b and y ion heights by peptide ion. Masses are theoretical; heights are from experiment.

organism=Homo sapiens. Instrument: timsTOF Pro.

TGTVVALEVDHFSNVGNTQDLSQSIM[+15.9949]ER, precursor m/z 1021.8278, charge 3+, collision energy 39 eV
304.162 45 y2
451.197 34 y3
458.261 21 b5
529.298 43 b6
564.281 44 y4
642.382 52 b7
651.313 63 y5
662.314 51 y11++
678.843 100 b13++
719.336 31 y12++
735.865 87 b14++
747.846 52 y13++
771.425 38 b8
779.372 43 y6
785.399 57 b15++
797.380 47 y14++
866.404 51 y7
870.493 40 b9
979.488 48 y8
985.484 44 b19++
1094.515 43 y9
1099.540 37 b21++
1143.056 65 b22++
1147.029 57 y20++
1207.085 37 b23++
1211.551 53 y21++
1222.573 27 y10
1268.093 40 y22++
1269.647 45 b12
1303.611 85 y23++

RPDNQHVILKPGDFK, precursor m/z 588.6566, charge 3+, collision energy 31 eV
242.119 9 b4++
254.161 6 b2
294.181 15 y2
306.148 24 b5++
369.188 13 b3
374.678 56 b6++
409.208 8 y3
424.212 35 b7++
466.230 15 y4
480.754 22 b8++
483.231 20 b4
508.811 8 y9++
537.296 20 b9++
563.282 53 y5
577.340 9 y10++
601.344 25 b10++
611.290 100 b5
649.870 9 b11++
691.377 21 y6
735.894 12 b13++
748.349 37 b6
804.431 10 y14++
804.461 23 y7
809.428 4 b14++
847.417 20 b7
917.545 51 y8
960.501 10 b8
1016.614 4 y9
1073.585 6 b9
1153.673 4 y10
1201.680 10 b10

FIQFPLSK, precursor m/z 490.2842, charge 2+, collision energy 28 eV
234.145 98 y2
261.160 37 b2
347.229 37 y3
444.282 100 y4
591.350 91 y5
633.340 8 b5
719.409 97 y6
832.493 62 y7

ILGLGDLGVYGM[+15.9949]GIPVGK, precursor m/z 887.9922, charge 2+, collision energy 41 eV
397.281 42 b4
400.255 66 y4
569.329 100 b6
570.361 25 y6
682.413 47 b7
717.396 33 y7
739.435 39 b8
774.418 36 y8
838.503 50 b9
937.481 56 y9
1036.550 57 y10
1058.588 61 b11
1093.571 31 y11
1205.624 58 b12
1262.645 75 b13
1321.682 32 y13
1375.729 22 b14

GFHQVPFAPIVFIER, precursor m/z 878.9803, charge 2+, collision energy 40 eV
304.162 67 y2
470.215 98 b4
564.314 98 y4
569.283 100 b5
873.519 73 y7
944.556 100 y8
1188.678 81 y10

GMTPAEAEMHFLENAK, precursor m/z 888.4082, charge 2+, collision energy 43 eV
290.117 79 b3
332.193 41 y3
458.207 48 b5
461.235 46 y4
574.320 75 y5
587.249 100 b6
721.388 59 y6
787.329 42 b8
858.447 49 y7
918.370 51 b9
1055.428 54 b10
1189.567 40 y10
1202.497 74 b11
1318.610 56 y11
1486.699 29 y13

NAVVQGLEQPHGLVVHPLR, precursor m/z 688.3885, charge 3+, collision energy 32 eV
285.156 15 b3
384.224 27 b4
385.256 11 y3
512.283 12 b5
514.312 28 y9++
522.315 16 y4
562.838 38 y10++
569.304 20 b6
621.383 24 y5
626.867 24 y11++
682.388 18 b7
691.389 19 y12++
720.452 9 y6
747.931 22 y13++
776.441 45 y14++
833.536 18 y7
840.471 43 y15++
890.005 100 y16++
890.557 19 y8
939.539 19 y17++
975.058 19 y18++
1027.616 13 y9
1124.669 2 y10
1252.727 12 y11
1551.875 8 y14

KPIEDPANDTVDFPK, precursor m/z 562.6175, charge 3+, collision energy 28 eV
244.166 57 y2
339.239 53 b3
340.684 50 b6++
376.203 70 b7++
391.234 5 y3
468.227 39 y8++
468.282 43 b4
506.261 42 y4
552.272 46 y10++
583.309 100 b5
605.329 77 y5
680.361 42 b6
706.377 52 y6
751.398 66 b7
821.404 43 y7
865.441 38 b8
935.447 48 y8
980.468 54 b9

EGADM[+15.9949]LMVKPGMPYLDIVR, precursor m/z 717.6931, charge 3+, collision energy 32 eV
373.135 39 b4
387.271 75 y3
438.253 62 y7++
503.773 100 y8++
520.171 60 b5
580.810 49 y10++
615.382 39 y5
633.255 88 b6
694.392 76 y12++
759.912 75 y13++
816.454 27 y14++
863.364 49 b8
875.499 60 y7
947.485 86 y16++

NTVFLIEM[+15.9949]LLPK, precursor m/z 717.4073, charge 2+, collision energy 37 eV
216.098 84 b2
315.166 100 b3
462.235 94 b4
575.319 52 b5
617.369 57 y5
746.412 80 y6
859.496 75 y7
972.580 42 y8
1119.648 59 y9
1218.717 60 y10